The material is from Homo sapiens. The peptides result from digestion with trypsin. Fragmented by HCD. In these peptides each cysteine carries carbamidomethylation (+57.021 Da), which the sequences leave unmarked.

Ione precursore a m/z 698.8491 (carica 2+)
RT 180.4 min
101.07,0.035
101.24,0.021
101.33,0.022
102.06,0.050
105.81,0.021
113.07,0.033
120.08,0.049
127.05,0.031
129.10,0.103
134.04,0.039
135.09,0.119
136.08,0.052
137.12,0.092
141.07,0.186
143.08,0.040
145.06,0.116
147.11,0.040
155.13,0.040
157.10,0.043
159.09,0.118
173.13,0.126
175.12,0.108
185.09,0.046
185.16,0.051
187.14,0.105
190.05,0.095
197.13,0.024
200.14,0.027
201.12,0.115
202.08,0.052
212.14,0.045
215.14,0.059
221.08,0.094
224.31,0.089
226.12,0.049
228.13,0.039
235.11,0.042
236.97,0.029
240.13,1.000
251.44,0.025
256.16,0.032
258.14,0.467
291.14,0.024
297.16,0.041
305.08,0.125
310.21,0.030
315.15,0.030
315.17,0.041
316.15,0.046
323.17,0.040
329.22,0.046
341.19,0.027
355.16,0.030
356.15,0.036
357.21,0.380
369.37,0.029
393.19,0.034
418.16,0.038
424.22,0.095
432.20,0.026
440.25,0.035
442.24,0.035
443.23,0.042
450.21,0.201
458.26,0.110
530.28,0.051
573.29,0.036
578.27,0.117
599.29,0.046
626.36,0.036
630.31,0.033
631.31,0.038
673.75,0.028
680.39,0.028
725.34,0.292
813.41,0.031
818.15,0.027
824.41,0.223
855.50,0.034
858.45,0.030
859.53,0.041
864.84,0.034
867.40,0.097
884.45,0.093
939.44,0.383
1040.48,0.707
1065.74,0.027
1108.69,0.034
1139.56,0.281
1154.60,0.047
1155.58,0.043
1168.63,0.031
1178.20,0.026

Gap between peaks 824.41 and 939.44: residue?
The match is aspartate (D): gap 115.03, residue mass 115.03.

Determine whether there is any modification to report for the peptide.
Yes, it carries carbamylation on the N-terminus.

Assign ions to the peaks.
175.12  y1
393.19  y3
450.21  y4
578.27  y5
725.34  y6
824.41  y7
939.44  y8
1040.48  y9
1139.56  y10
145.06  b1
258.14  b2
357.21  b3
458.26  b4
573.29  b5
240.13  b2-H2O
440.25  b4-H2O
329.22  a3
173.13  internal VT-CO
201.12  internal VT
316.15  internal VTD
101.07  immonium Q
120.08  immonium F

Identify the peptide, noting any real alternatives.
{"(+43.01)-TIVTDVFQGSMR": "99%"}